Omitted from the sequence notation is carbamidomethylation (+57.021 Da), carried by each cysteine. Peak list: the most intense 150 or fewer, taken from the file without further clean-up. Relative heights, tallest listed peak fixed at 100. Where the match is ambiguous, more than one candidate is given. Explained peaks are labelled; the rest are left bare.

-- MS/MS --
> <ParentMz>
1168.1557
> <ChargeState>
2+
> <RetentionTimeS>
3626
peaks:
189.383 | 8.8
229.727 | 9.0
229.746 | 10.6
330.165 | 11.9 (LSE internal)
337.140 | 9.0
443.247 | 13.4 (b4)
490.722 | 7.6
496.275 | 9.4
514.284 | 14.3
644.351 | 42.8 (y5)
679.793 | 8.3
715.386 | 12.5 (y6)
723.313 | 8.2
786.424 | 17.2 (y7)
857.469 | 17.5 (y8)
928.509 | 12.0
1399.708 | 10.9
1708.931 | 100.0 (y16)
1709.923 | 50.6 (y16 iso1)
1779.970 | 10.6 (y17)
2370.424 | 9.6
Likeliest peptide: ILSEIAPVLTEQLAAAAPLVCR, probability 0.90
Formula: C104H179N27O31S | Monoisotopic mass: 2334.2981 Da | Error: -0.5 ppm | Explained intensity: 70% | Backbone bonds with an ion: 7 of 21 | Protein: HEAT repeat-containing protein (TGGT1_229180, S7V226) | Location: 151-172 | Species: Toxoplasma gondii | Residues the ladder does not order: I1-E4, P7-A14, P18-R22

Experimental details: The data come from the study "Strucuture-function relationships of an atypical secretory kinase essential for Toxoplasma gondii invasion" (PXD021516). The sample was sourced from Toxoplasma gondii GT1. RON4 immunoprecipitate run into SDS-PAGE gel, in-gel trypsin digestion, nanoLC (Easy nLC 1000, C18) on Q Exactive Plus Orbitrap. Digestion protease: trypsin. Measurements were performed with Q Exactive Plus as the instrument.